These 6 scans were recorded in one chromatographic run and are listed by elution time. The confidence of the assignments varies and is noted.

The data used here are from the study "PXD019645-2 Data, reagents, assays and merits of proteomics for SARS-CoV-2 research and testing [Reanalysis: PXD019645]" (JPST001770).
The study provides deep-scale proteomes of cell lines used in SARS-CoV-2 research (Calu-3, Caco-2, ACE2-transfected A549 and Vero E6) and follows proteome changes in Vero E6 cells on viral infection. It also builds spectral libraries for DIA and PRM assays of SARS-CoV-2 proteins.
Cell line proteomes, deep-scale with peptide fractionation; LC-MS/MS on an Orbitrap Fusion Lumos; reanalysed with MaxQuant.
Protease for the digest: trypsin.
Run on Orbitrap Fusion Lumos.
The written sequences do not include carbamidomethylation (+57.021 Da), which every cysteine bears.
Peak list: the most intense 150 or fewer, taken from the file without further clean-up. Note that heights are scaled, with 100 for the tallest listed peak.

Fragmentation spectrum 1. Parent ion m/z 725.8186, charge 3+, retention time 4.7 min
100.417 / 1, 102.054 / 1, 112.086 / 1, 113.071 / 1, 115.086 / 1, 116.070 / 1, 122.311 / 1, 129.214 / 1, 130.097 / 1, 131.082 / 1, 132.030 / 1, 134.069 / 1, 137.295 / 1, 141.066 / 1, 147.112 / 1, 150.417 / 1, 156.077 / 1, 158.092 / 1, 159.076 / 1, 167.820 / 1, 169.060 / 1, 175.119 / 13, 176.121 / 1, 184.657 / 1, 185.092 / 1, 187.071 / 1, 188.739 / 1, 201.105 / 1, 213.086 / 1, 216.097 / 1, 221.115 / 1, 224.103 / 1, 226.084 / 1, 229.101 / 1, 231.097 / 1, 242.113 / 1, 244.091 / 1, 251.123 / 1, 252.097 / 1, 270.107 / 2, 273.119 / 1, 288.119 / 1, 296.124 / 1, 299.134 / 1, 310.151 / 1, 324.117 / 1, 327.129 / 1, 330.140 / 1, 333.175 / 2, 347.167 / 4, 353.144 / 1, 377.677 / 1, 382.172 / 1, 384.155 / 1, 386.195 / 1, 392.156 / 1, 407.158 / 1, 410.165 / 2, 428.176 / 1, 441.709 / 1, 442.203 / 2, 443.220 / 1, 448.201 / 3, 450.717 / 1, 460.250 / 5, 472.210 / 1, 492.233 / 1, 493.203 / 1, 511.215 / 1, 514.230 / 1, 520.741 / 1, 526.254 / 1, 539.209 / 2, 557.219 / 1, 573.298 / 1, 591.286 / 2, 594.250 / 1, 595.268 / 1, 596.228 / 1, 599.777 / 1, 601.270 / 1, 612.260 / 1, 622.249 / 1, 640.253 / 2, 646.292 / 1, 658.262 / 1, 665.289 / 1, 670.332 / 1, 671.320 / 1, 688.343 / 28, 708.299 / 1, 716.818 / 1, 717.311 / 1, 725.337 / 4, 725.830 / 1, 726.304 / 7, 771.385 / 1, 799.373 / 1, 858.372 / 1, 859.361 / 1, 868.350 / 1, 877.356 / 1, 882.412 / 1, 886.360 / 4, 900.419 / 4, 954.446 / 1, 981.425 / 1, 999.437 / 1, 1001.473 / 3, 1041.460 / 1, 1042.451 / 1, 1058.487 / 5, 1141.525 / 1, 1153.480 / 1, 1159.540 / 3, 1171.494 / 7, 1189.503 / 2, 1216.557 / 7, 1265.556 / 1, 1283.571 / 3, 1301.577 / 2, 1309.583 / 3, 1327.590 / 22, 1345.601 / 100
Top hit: no reliable match

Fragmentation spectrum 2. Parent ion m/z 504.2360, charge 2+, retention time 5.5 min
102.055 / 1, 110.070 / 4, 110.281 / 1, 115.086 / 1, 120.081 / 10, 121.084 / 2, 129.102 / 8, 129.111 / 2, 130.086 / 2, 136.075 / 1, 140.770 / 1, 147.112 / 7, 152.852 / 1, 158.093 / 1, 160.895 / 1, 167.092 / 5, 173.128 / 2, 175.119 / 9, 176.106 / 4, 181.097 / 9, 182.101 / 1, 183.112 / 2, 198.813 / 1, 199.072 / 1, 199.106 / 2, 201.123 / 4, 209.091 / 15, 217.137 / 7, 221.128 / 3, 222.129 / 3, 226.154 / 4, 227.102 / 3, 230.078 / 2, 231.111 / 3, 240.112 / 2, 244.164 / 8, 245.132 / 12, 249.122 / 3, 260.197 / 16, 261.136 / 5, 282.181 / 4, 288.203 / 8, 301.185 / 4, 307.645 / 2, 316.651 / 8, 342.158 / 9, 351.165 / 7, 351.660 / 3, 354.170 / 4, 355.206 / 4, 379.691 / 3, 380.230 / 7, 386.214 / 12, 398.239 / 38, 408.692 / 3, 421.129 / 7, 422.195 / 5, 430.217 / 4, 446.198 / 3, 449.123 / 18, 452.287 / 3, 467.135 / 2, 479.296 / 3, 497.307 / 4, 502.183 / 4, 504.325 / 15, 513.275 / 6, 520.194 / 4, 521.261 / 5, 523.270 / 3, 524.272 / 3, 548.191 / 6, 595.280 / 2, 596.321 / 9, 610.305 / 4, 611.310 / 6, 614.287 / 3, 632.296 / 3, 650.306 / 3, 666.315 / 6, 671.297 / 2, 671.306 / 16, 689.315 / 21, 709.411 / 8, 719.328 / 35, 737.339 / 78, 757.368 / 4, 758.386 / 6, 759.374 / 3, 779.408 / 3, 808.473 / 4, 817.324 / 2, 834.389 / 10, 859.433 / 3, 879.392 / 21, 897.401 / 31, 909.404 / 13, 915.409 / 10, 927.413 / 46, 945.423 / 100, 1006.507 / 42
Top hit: no reliable match

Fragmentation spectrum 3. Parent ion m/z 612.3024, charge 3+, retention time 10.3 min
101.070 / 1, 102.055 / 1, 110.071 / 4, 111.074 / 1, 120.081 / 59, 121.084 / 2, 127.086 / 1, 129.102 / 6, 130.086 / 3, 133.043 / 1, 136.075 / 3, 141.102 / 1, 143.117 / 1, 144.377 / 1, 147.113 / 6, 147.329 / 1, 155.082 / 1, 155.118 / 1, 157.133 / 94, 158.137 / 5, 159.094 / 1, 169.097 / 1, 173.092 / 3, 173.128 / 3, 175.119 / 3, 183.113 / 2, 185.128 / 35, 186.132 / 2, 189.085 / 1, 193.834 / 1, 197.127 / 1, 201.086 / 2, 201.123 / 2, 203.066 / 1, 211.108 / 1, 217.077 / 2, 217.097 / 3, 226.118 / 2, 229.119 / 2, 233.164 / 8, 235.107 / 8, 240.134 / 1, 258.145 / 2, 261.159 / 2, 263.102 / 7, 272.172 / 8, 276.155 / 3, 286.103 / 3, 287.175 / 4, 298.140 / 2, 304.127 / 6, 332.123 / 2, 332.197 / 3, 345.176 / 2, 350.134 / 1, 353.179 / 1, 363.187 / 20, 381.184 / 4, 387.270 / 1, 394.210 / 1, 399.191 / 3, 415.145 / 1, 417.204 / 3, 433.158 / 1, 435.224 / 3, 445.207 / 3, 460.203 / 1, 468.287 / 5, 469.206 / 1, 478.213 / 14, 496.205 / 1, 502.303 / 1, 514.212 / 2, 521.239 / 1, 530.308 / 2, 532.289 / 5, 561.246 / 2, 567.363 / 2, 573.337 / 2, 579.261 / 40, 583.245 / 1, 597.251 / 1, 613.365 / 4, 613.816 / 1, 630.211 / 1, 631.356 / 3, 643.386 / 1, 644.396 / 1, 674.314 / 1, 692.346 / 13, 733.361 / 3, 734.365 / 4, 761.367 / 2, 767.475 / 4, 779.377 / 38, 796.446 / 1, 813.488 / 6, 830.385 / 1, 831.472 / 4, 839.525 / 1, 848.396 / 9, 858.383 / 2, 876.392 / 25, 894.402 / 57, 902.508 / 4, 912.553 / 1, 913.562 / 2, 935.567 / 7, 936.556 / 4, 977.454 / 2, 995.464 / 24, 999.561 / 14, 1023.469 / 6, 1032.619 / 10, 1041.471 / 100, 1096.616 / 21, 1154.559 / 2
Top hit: no confident match

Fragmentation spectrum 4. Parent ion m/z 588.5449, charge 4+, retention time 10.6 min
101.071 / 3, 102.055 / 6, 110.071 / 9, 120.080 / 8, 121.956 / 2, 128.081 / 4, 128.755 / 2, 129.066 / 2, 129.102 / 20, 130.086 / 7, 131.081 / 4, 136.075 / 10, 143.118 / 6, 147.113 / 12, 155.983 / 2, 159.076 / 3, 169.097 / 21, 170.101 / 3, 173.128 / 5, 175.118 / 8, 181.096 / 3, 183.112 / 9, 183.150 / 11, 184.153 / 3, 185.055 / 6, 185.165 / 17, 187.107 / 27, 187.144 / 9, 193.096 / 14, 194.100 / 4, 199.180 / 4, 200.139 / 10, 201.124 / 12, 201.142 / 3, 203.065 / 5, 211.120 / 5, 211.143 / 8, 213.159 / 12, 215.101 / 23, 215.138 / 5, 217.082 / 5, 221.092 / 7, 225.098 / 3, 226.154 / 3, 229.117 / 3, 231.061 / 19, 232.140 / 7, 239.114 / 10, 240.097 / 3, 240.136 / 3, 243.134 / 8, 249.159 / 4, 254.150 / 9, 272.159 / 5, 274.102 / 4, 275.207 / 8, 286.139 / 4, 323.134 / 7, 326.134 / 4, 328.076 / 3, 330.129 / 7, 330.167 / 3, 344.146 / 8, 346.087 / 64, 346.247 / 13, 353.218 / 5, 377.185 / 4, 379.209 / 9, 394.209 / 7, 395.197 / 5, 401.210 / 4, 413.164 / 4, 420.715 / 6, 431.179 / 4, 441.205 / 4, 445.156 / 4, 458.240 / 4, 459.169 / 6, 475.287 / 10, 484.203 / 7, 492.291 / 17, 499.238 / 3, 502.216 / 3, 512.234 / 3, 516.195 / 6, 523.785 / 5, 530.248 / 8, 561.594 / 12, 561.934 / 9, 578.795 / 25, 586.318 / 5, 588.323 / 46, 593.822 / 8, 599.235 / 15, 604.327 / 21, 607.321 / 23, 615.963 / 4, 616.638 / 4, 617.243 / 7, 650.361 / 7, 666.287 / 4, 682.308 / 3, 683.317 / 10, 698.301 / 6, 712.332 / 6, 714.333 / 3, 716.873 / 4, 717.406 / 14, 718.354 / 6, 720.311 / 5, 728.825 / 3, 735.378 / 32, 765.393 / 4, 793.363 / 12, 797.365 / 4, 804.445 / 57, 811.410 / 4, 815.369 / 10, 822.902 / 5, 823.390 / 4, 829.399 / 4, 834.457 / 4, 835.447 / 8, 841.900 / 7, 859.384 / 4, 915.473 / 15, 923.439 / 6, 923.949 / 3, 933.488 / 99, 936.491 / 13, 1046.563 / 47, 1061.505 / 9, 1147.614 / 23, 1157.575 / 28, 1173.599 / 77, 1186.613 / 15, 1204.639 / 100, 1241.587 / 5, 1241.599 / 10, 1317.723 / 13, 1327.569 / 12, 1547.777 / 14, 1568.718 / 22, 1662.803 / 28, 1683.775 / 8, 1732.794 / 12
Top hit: unidentified

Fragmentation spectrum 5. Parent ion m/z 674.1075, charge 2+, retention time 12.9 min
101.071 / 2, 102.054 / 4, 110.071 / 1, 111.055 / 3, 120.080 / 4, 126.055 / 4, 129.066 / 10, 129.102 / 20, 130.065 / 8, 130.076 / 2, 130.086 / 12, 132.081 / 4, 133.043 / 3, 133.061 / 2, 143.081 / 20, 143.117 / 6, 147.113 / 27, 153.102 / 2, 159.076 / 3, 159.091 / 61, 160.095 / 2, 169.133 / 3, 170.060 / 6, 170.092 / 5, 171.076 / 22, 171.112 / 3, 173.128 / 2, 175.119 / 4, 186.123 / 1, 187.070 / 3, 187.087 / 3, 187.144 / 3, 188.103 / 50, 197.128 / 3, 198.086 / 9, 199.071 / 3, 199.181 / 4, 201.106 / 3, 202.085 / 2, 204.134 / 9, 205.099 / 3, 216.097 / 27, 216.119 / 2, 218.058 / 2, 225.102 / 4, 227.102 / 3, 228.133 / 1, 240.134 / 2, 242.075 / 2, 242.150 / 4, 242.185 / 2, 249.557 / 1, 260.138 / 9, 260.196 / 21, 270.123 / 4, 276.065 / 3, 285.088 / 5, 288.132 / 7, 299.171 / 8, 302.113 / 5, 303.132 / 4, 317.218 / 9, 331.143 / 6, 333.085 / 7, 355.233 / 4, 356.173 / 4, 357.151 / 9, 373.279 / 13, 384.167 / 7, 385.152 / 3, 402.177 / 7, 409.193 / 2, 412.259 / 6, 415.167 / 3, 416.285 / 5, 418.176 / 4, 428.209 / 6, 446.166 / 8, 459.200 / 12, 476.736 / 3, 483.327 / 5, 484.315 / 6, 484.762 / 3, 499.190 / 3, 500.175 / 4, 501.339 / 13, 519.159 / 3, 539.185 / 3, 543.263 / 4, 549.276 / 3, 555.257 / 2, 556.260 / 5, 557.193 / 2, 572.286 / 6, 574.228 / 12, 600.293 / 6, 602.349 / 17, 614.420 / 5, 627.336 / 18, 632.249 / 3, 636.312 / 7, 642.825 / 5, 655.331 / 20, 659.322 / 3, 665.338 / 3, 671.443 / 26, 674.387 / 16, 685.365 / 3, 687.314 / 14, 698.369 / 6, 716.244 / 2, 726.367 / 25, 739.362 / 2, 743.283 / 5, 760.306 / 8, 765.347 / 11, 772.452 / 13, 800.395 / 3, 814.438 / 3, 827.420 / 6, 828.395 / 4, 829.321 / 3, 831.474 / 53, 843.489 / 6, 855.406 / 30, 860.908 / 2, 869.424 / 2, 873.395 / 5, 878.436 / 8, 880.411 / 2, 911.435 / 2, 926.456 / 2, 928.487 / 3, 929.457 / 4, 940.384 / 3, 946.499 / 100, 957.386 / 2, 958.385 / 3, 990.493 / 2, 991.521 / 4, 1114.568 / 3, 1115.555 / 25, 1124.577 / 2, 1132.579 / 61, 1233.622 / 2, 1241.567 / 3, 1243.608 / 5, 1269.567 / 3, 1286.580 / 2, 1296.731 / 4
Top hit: unknown

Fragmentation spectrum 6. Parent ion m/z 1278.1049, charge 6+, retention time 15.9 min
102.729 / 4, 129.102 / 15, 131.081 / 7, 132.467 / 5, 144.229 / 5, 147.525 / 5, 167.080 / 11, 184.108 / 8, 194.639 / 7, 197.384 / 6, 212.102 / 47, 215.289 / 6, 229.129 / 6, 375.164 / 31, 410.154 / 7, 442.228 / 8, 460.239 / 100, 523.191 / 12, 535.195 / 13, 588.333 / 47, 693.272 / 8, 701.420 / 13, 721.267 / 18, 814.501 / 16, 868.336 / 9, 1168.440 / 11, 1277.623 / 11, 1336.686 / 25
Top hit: not identified